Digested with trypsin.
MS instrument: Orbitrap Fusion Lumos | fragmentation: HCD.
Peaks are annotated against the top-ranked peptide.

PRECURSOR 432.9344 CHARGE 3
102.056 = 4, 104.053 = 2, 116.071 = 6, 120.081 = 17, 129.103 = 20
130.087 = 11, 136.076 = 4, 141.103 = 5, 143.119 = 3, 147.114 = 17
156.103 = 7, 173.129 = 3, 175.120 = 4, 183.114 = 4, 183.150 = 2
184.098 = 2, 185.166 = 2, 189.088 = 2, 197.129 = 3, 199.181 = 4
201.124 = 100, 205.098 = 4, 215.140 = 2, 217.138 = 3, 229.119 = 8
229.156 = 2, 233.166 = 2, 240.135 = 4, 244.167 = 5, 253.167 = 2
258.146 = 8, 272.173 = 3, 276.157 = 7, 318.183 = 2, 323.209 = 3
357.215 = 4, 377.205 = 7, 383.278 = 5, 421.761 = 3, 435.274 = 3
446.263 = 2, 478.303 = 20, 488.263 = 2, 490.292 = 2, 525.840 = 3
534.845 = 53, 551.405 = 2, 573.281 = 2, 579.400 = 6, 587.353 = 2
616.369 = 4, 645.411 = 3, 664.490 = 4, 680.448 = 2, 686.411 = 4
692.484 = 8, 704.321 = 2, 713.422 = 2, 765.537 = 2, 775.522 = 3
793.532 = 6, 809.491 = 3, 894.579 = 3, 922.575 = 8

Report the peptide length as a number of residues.
Number of residues: 11.

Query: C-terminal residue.
It is lysine (K).

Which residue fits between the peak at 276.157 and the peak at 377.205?
The match is threonine (T): gap 101.048, residue mass 101.048.

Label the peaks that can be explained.
102.056 (immonium E), 129.103 (y1-H2O), 130.087 (y1-NH3), 147.114 (y1), 197.129 (internal-PV), 201.124 (a2), 215.140 (internal-IT), 229.119 (b2), 258.146 (y2-H2O), 276.157 (y2), 377.205 (y3), 383.278 (internal-ILR), 421.761 (y7 2+), 478.303 (y8 2+), 490.292 (y4), 525.840 (y9-H2O 2+), 534.845 (y9 2+), 686.411 (y6)

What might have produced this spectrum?
* DIILRPVITEK: 99%

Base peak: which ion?
Ion a2 is the peak at m/z 201.124: the first 2 residues (DI), charge 1+, minus CO.

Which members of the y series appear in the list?
y1, y2, y3, y4, y6, y7, y8 and y9.